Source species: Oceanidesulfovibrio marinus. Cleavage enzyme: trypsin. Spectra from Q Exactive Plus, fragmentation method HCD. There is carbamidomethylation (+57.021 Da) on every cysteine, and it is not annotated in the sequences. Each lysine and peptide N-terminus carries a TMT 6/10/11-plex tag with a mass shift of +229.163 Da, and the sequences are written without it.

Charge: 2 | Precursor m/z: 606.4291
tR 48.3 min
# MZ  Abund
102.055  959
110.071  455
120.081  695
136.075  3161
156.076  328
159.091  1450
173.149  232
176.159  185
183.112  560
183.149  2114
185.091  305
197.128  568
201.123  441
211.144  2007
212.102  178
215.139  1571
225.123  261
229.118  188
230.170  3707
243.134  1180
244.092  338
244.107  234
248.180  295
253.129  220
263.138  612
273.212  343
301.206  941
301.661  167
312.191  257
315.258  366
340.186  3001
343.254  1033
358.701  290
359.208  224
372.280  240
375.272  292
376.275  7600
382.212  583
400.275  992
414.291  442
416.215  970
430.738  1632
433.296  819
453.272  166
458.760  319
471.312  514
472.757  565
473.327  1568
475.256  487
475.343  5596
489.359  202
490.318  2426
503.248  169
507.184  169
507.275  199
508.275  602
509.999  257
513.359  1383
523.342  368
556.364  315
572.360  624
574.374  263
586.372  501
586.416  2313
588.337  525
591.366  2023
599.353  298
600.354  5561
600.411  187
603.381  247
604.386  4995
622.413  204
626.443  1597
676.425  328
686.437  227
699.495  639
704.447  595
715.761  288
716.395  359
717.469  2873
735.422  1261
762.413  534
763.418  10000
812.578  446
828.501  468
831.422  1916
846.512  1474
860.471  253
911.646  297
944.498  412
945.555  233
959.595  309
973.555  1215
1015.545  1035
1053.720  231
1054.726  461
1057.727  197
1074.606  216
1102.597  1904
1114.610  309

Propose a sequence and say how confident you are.
AVLLPLK - 99%

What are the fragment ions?
y1: 376.275
intact tag: 230.170
y3: 586.416
b4: 626.443
b3: 513.359
b2: 400.275
b1: 301.206
y4: 699.495
y5: 812.578
a1: 273.212
y6: 911.646
a2: 372.280
y2: 489.359